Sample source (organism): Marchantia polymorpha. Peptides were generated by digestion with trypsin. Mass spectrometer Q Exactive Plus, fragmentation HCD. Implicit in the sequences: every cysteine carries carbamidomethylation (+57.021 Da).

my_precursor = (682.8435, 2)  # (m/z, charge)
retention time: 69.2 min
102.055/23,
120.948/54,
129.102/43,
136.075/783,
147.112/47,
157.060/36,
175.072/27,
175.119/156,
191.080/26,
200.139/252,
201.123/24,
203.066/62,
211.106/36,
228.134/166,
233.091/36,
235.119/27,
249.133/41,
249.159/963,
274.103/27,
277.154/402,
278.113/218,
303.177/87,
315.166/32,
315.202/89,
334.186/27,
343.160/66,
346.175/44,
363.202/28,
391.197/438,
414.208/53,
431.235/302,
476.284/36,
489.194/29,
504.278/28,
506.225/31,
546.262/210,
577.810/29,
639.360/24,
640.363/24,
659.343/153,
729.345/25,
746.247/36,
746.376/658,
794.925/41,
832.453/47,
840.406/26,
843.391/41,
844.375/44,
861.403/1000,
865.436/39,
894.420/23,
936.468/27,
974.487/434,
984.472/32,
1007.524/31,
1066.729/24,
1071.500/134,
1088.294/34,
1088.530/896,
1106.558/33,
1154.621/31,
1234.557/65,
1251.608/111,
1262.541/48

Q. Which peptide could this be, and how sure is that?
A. {"LYNLDSLDQQR": "confident"}

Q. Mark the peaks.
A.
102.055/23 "none",
120.948/54 "none",
129.102/43 "none",
136.075/783 "immonium Y",
147.112/47 "none",
157.060/36 "none",
175.072/27 "none",
175.119/156 "y1+",
191.080/26 "none",
200.139/252 "NL-CO internal",
201.123/24 "SL internal",
203.066/62 "none",
211.106/36 "none",
228.134/166 "NL internal",
233.091/36 "none",
235.119/27 "none",
249.133/41 "none",
249.159/963 "a2+",
274.103/27 "none",
277.154/402 "b2+",
278.113/218 "YN internal",
303.177/87 "y2+",
315.166/32 "none",
315.202/89 "none",
334.186/27 "none",
343.160/66 "NLD internal",
346.175/44 "none",
363.202/28 "a3+",
391.197/438 "b3+",
414.208/53 "y3-NH3+",
431.235/302 "y3+",
476.284/36 "a4+",
489.194/29 "none",
504.278/28 "b4+",
506.225/31 "YNLD internal",
546.262/210 "y4+",
577.810/29 "none",
639.360/24 "none",
640.363/24 "none",
659.343/153 "y5+",
729.345/25 "y6-NH3+",
746.247/36 "none",
746.376/658 "y6+",
794.925/41 "none",
832.453/47 "none",
840.406/26 "none",
843.391/41 "y7-H2O+",
844.375/44 "y7-NH3+",
861.403/1000 "y7+",
865.436/39 "none",
894.420/23 "none",
936.468/27 "none",
974.487/434 "y8+",
984.472/32 "none",
1007.524/31 "none",
1066.729/24 "none",
1071.500/134 "y9-NH3+",
1088.294/34 "none",
1088.530/896 "y9+",
1106.558/33 "none",
1154.621/31 "none",
1234.557/65 "y10-NH3+",
1251.608/111 "none",
1262.541/48 "none"
Probably co-isolated: SDASVPHVTPPQGYSPIPAK (3+, m/z 683.35): y1+ 147.112, b2+ 203.066, b3+ 274.103, y3+ 315.202, y8+ 832.453, y11+ 1154.621